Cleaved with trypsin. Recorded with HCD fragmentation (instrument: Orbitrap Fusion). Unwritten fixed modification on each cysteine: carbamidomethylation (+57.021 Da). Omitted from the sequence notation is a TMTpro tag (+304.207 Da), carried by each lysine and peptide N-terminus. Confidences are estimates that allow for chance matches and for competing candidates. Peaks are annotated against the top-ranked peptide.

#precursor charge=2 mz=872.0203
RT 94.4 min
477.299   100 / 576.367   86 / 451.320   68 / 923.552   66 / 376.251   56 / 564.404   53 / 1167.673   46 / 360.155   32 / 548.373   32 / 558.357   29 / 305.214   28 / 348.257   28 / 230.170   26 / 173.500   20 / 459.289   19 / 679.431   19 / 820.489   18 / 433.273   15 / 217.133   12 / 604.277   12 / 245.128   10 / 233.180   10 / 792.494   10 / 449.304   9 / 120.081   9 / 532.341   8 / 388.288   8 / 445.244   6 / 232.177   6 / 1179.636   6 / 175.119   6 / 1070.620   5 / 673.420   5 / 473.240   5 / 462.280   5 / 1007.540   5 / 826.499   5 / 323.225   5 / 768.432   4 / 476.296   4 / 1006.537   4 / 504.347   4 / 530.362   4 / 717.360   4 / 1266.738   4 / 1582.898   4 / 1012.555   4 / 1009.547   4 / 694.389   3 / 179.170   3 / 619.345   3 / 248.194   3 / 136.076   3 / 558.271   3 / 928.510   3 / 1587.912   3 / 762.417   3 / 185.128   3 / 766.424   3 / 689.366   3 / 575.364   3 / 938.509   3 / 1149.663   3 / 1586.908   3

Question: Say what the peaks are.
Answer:
120.081 → Imm-F
217.133 → PF-CO internal
245.128 → PF internal
305.214 → whole tag
348.257 → a1
360.155 → PFD internal
376.251 → b1
445.244 → TVPF internal
449.304 → a2
451.320 → y1
459.289 → b2-H2O
462.280 → y5^2+
473.240 → PFDI internal
477.299 → b2
548.373 → a3
558.357 → b3-H2O
564.404 → y2
576.367 → b3
604.277 → PFPFD internal
673.420 → b4
679.431 → y3
717.360 → PFPFDI internal
792.494 → a5
820.489 → b5
826.499 → y4
923.552 → y5
1070.620 → y6
1149.663 → y7-H2O
1167.673 → y7
1179.636 → b8
1266.738 → y8

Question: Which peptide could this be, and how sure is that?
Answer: ATVPFPFDIK, near certain

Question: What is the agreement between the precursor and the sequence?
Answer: m/z calculated: 872.0205. Resulting error: -0.2 ppm.

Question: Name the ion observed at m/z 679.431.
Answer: At m/z 679.431 the ion is y3, which denotes the last 3 residues (DIK), charge 1+.

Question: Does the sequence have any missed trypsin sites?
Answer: No.